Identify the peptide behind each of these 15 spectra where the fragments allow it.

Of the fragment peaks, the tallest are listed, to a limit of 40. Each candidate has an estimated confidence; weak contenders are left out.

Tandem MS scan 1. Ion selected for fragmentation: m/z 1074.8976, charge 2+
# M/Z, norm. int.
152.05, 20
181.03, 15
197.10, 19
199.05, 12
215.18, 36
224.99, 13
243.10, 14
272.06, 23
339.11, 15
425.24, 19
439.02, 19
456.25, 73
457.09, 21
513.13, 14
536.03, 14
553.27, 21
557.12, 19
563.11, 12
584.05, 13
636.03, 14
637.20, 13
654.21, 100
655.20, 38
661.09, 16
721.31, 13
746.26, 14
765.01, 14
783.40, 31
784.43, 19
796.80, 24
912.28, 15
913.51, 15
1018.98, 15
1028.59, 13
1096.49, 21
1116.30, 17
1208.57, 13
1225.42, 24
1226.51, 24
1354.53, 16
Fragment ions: 272.06 [y2 +PR]; 456.25 [y4 +PS]; 557.12 [y5 +T]; 654.21 [y6 +P]; 783.40 [y7 +E]; 912.28 [y8 +E]; 243.10 [b2 +EL]; 439.02 [y4-17]; 1096.49 [y10-98]; 1225.42 [y11-98]; 1354.53 [y12-98]; 224.99 [b2-18]; 215.18 [a2]; 457.09 [y4+i]; 655.20 [y6+i]; 784.43 [y7+i]
Leading candidate: ELES(ph)GTEES(ph)DEEPTPSPR (more likely than not, 80%); ELESGT(ph)EES(ph)DEEPTPSPR (less likely, 15%)

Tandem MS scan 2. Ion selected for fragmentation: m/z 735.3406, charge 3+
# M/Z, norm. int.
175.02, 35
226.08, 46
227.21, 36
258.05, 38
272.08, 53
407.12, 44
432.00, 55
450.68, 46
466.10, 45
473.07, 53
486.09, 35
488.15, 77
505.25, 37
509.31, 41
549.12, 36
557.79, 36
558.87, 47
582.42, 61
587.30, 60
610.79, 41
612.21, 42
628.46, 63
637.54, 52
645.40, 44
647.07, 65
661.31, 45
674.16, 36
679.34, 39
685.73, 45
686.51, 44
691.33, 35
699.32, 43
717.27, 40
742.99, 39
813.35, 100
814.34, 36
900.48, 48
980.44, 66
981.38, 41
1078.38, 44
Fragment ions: no ion series assigned
Leading candidate: none found

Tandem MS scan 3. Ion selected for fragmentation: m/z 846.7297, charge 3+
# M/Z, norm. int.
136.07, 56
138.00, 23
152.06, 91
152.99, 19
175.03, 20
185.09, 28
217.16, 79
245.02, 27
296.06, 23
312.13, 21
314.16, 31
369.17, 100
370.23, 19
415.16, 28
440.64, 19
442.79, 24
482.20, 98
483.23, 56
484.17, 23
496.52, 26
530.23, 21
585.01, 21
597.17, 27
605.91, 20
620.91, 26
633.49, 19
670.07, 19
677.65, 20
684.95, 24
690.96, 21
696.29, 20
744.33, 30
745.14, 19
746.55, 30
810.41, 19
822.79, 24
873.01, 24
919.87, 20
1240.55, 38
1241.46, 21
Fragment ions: no ion series assigned
Leading candidate: unidentified

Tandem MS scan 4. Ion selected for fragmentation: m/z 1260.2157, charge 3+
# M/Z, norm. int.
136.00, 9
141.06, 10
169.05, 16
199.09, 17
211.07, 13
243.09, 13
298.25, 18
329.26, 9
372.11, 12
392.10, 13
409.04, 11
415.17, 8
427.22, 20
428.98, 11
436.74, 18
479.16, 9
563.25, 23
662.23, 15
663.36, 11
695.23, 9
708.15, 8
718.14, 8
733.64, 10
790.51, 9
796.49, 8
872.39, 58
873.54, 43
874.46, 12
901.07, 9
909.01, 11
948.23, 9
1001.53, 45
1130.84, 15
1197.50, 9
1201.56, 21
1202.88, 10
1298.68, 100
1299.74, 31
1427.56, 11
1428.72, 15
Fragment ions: no ion series assigned
Leading candidate: unidentified

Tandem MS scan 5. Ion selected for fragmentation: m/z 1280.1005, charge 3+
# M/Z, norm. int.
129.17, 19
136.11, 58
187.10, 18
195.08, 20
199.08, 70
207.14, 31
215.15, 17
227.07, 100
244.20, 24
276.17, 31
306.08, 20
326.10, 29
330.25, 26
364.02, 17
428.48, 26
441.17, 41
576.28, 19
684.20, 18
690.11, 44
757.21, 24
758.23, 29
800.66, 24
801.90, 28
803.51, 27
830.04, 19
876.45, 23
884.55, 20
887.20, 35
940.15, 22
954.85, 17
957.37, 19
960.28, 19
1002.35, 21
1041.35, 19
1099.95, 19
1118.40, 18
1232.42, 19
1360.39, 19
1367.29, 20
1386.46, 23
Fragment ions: no ion series assigned
Leading candidate: unidentified

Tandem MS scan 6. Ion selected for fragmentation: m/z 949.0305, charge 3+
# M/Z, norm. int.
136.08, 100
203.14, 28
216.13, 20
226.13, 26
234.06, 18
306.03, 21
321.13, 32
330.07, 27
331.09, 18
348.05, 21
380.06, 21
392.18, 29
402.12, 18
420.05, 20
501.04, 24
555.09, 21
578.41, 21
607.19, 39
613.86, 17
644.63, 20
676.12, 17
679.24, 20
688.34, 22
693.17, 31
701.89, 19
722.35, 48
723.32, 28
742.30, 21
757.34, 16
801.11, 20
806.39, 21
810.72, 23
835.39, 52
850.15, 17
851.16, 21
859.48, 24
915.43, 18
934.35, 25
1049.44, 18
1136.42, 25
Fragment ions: 234.06 [y2 +SK]; 321.13 [y3 +S]; 392.18 [y4 +A]; 607.19 [y6 +SQ]; 722.35 [y7 +D]; 835.39 [y8 +I]; 934.35 [y9 +V]; 1049.44 [y10 +D]; 1136.42 [y11 +S]; 380.06 [b3 +LEH]; 216.13 [y2-18]; 501.04 [b8-98^2]; 742.30 [b12-98^2]; 806.39 [b13-98^2]; 723.32 [y7+i]
Leading candidate: LEHS(ph)KES(ph)QES(ph)ADQSDVIDSQASSK (highly likely, 85%); LEHS(ph)KES(ph)QESADQS(ph)DVIDSQASSK (less likely, 5%)

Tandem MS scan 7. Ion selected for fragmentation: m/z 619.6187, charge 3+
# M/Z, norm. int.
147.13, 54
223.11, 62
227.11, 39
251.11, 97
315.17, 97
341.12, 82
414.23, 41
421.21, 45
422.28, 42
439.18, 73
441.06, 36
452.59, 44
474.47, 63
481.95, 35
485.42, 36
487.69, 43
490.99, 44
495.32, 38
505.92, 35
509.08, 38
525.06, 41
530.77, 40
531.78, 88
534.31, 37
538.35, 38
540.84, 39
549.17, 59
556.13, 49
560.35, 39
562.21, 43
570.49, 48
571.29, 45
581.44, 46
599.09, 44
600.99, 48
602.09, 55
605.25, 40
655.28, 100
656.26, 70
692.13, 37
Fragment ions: 147.13 [y1 +K]; 315.17 [y3 +PA]; 655.28 [y6 +PQD]; 251.11 [b2 +HL]; 439.18 [b4 +ST]; 223.11 [a2]
Leading candidate: HLSTPSSVS(ph)PEPQDPAK (about even, 60%); HLSTPSS(ph)VSPEPQDPAK (less likely, 20%); HLSTPS(ph)SVSPEPQDPAK (less likely, 10%); HLST(ph)PSSVSPEPQDPAK (less likely, 5%)

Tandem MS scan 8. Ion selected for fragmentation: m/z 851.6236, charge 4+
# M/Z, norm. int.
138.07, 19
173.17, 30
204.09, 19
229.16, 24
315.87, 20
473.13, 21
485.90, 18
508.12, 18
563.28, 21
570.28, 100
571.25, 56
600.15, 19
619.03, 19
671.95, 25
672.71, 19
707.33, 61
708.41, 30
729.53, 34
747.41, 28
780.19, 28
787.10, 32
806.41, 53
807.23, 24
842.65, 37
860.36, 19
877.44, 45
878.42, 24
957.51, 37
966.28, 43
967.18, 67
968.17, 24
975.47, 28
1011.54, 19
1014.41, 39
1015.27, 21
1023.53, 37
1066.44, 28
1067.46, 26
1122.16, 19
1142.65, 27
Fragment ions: 570.28 [y5]; 707.33 [y6 +H]; 806.41 [y7 +V]; 877.44 [y8 +A]; 1014.41 [y9 +H]; 1142.65 [y10 +Q]; 671.95 [y12^2 +SL]; 729.53 [y13^2 +D]; 787.10 [y14^2 +D]; 966.28 [y17^2 +DDE]; 1066.44 [y19^2 +SL]; 957.51 [y17-18^2]; 860.36 [b8-98]; 473.13 [b4 or y4]; 708.41 [y6+i]; 807.23 [y7+i]; 878.42 [y8+i]; 1015.27 [y9+i]
Leading candidate: GTFS(ph)DQELDAQSLDDEDDSLQHAVHPALNR (about even, 60%); GT(ph)FSDQELDAQSLDDEDDSLQHAVHPALNR (less likely, 25%); GTFSDQELDAQS(ph)LDDEDDSLQHAVHPALNR (less likely, 10%)

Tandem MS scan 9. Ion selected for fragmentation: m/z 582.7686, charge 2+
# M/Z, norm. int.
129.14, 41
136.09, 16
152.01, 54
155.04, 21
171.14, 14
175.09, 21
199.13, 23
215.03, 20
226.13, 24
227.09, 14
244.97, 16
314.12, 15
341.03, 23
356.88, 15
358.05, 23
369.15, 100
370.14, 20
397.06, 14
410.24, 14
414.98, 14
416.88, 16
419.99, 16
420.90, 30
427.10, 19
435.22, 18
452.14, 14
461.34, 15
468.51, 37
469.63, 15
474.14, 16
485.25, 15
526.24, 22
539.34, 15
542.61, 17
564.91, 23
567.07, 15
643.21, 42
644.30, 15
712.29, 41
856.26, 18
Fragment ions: 175.09 [y1 +R]; 369.15 [y3 +PP]; 526.24 [y9^2]; 427.10 [b4]; 452.14 [y4-98]; 539.34 [y5-98]; 856.26 [y8-98]; 370.14 [y3+i]
Leading candidate: IPTDTST(ph)PPR (more likely than not, 80%); IPTDTS(ph)TPPR (less likely, 10%)

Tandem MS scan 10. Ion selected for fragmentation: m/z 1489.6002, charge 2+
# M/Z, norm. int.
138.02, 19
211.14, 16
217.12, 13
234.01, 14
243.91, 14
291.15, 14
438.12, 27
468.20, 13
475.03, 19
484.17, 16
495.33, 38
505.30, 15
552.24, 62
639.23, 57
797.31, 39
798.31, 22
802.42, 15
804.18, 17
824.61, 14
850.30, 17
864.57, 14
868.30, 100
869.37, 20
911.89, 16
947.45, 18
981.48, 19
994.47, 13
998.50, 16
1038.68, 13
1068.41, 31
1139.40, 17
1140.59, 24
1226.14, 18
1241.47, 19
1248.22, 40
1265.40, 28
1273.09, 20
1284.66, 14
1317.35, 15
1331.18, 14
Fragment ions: no ion series assigned
Leading candidate: no peptide assigned

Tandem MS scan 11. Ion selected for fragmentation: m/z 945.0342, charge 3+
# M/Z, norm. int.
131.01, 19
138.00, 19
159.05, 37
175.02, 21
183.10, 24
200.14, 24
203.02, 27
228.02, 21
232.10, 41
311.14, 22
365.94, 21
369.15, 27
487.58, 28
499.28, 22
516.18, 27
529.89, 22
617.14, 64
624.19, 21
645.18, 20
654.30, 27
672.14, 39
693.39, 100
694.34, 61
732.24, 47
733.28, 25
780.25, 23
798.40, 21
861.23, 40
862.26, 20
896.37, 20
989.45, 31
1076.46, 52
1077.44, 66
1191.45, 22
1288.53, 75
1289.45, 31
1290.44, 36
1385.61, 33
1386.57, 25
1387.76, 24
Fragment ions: no ion series assigned
Leading candidate: none found

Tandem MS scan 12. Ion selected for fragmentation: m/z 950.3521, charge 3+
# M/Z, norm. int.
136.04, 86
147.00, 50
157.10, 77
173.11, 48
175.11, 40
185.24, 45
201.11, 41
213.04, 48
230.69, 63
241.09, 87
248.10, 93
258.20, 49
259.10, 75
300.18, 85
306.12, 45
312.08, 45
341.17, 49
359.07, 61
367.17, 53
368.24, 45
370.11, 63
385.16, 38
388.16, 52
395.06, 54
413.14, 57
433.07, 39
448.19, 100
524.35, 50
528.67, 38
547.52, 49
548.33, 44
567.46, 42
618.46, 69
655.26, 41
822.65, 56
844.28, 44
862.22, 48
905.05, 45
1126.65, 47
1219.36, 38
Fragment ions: no ion series assigned
Leading candidate: none found

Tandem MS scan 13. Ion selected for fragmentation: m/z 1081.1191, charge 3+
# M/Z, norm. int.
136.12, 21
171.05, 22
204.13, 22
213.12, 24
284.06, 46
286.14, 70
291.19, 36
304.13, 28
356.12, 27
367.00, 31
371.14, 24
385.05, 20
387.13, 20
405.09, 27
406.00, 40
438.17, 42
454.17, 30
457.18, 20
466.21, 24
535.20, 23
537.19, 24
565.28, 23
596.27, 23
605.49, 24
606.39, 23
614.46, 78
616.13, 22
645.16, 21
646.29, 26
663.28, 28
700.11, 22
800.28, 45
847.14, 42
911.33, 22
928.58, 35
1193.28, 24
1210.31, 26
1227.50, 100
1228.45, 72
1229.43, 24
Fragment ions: no ion series assigned
Leading candidate: unassigned

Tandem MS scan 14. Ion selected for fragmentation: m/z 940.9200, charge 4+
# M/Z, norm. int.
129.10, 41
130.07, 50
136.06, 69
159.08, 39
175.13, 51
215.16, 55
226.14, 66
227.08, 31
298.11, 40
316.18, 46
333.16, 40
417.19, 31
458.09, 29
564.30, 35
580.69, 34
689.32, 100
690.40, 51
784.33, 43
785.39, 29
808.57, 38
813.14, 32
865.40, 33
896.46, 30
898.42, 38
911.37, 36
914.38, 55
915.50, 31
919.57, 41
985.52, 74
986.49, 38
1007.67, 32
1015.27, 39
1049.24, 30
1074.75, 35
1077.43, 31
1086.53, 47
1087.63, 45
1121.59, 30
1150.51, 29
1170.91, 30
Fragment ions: no ion series assigned
Leading candidate: no peptide assigned

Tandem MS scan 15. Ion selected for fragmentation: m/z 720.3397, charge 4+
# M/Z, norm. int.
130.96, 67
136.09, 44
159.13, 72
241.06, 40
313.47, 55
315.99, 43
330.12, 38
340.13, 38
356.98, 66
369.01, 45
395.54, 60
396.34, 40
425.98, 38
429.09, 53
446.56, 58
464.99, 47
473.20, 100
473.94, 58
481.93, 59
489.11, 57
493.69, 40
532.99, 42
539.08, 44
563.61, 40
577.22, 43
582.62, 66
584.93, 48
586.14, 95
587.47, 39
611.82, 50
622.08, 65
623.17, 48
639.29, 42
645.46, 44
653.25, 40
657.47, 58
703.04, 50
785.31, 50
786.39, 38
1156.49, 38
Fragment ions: no ion series assigned
Leading candidate: unidentified

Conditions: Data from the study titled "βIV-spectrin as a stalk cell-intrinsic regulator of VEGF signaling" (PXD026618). Source species: Mus musculus. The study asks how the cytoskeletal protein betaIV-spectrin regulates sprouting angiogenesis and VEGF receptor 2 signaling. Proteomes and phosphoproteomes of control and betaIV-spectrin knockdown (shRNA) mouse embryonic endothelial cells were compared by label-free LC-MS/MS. Data were collected on Orbitrap Fusion Lumos. Fragment tolerance: 0.5 m/z.